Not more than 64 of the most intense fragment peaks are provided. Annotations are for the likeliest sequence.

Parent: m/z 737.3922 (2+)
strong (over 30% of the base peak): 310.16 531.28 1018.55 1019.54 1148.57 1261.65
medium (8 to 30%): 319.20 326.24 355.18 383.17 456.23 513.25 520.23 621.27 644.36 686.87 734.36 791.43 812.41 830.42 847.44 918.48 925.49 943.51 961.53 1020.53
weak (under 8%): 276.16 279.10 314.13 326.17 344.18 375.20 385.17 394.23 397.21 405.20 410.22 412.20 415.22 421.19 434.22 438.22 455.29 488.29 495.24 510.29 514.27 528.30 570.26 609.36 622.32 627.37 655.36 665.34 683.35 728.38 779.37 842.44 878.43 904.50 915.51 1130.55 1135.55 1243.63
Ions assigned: {"y(3)+": 319.20, "y(4)+": 434.22, "y(5)+": 531.28, "y(6)+": 644.36, "y(7)+": 791.43, "y(9)+": 961.53, "y(10)+": 1018.55, "y(11)++": 686.87, "b(2)+": 456.23, "b(3)+": 513.25, "b(4)+": 570.26, "b(5)+": 683.35, "b(6)+": 830.42, "b(7)+": 943.51, "b(2)-H2O+": 438.22, "b(3)-H2O+": 495.24, "b(5)-H2O+": 665.34, "b(6)-H2O+": 812.41, "b(7)-H2O+": 925.49, "a(5)+": 655.36, "a(7)+": 915.51, "parent-H2O++": 728.38, "internal PDT": 314.13, "internal IPD": 326.17, "internal GGLF": 375.20, "internal PDTA": 385.17, "internal K[Biotin]G": 412.20}
Possible sequences:
1) TK[Biotin]GGLFIPDTAK, probability 90%
PTMs: biotinylation on K2 | Molecular formula: C67H108N16O19S | Precursor mass error: +0.1 ppm | Matched intensity: 43% | Bonds covered: 9 of 11 | Source protein: Co-chaperonin GroES (groES, Q1D2S2) | Protein's organism: Myxococcus xanthus | Measured neutral mass: 1472.770 Da | Order not fixed by the main ion series: T10-K12

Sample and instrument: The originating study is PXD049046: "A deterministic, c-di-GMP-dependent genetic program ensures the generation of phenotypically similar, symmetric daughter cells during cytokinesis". Organism(s): Myxococcus xanthus. Sample details: material: cells; treatment: biotin 100 µM and cephalexin 35 µg/ml; time: 4 h; medium: 1% CTT liquid medium; extract: streptavidin enrichment of biotinylated proteins, on-bead tryptic digest. The proteins underwent trypsin digestion. Instrument = Orbitrap Exploris 480; fragmentation = HCD.